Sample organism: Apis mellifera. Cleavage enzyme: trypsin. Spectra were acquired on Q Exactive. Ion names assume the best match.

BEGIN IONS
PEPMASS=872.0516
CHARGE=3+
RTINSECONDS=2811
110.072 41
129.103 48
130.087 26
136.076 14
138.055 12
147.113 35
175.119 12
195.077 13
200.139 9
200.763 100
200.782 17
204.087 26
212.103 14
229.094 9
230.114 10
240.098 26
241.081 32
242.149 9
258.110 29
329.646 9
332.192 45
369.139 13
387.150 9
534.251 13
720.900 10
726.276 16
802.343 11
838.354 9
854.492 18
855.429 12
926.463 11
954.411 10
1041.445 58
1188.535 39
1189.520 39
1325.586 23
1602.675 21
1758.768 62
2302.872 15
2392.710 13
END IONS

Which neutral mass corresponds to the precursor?
Mass (neutral) 2613.133 Da, computed as (m/z − 1.00728) × 3.

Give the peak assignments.
147.113,y(1) +K
332.192,y(3) +GQ
534.251,y(5) +SD
954.411,y(8) +YEQ
1041.445,y(9) +S
1325.586,y(11) +HF
1602.675,y(14) +GGY
1758.768,y(16) +GV
258.110,b(2) +QE
387.150,b(3) +E
129.103,y(1)-H2O
130.087,y(1)-NH3
240.098,b(2)-H2O
241.081,b(2)-NH3
369.139,b(3)-H2O
726.276,b(6)-NH3
838.354,b(7)-H2O
230.114,a(2)
229.094,internal NN
110.072,immonium H
136.076,immonium Y

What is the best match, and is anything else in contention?
QEEQNNIGVGGYHFSYEQSDGQK
Probability correct: 0.99
Competing matches: none

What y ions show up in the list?
y1, y3, y5, y8, y9, y11, y14 and y16.

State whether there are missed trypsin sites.
None.

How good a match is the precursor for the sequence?
Against the calculated m/z of 872.0529, the error is -1.5 ppm.

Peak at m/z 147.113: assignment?
mz=147.113; ion=y(1); description=the last residue (K), charge 1+